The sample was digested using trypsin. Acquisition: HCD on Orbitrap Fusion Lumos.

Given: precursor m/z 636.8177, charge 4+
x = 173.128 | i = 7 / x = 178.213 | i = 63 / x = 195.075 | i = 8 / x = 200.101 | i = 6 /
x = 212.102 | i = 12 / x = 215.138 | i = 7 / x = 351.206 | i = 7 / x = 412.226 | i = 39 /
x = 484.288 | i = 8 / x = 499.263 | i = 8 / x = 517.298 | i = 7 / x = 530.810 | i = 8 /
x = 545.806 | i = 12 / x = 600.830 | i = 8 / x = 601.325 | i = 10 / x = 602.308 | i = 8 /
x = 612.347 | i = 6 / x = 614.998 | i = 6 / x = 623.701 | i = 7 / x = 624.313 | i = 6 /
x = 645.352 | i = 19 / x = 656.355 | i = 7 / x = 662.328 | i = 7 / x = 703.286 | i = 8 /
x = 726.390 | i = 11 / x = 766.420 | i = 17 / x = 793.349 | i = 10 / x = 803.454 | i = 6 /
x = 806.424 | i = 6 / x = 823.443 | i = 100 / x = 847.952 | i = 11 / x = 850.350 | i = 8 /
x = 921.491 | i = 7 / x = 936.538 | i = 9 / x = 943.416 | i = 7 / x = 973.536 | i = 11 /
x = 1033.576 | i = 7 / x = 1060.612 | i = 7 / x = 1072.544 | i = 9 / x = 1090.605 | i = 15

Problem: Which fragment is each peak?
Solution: y4 = 484.288 | y5 +Q = 612.347 | y6 +N = 726.390 | y7 +P = 823.443 | y7^2+ = 412.226 | y8 +L = 936.538 | y9 +P = 1033.576 | y9^2+ = 517.298 | y10 +G = 1090.605 | y10^2+ = 545.806 | y12^2+ +AQ = 645.352 | y13^2+ +K(+114.04) = 766.420 | y14^2+ +Y = 847.952 | y15^2+ +F = 921.491 | b2 +NP = 212.102 | b7 = 703.286 | b8 +F = 850.350 | y7-17 = 806.424 | y11-18^2+ = 600.830 | y11-17^2+ = 601.325 | b2-17 = 195.075 | int. K(+114.04)AQG = 499.263 | int. FYK(+114.04)A = 624.313

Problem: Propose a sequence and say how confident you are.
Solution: NPTSSSEFYK(+114.04)AQGPLPNQHSLK, probability 99%

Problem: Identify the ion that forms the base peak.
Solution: mz=823.443; ion=y7; description=the last 7 residues (PNQHSLK), charge 1+

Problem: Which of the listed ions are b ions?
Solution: b2, b7 and b8.